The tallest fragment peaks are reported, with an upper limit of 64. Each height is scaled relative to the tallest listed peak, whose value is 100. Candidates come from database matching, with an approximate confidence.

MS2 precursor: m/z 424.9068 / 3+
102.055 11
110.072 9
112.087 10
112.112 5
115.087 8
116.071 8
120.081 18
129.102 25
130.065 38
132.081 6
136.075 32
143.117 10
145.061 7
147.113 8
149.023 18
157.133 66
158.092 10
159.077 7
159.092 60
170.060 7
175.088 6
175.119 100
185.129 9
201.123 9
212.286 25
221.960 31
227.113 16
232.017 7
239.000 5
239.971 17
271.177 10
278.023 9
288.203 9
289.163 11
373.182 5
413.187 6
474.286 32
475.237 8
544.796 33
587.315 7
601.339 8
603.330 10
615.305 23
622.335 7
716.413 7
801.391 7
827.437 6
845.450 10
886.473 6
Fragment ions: [(102.06, "E immonium"), (112.09, "R-17 immonium"), (157.13, "a2"), (158.09, "y1-17"), (159.09, "W immonium"), (175.12, "y1"), (185.13, "b2"), (201.12, "internal-LS"), (271.18, "y2-17"), (288.20, "y2"), (373.18, "internal-SRE"), (474.29, "y3"), (544.80, "y8(2+)"), (601.34, "y9(2+)"), (603.33, "y4"), (716.41, "y5"), (827.44, "y6-18"), (845.45, "y6")]
Likeliest peptide: ALSRELEWIR
Conf.: 99%
Calculated mass: 1271.6986 Da
Share of listed intensity explained: 51%
Bond coverage: 8 of 9
Protein: Energy-dependent translational throttle protein EttA (ettA, A0A1I7NWI9)
Location: 264-273
Order not fixed by the main ion series: S3-R4

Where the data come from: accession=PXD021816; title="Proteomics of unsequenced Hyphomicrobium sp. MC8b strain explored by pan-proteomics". The sample comes from Hyphomicrobium sp. MC8b. Sample conditions: strain: MC8b; material: cells; medium: mineral minimal medium; time: exponential phase; genome: PRJEB40967. Digestion of the proteins employed trypsin. Analysis was carried out on Q Exactive HF.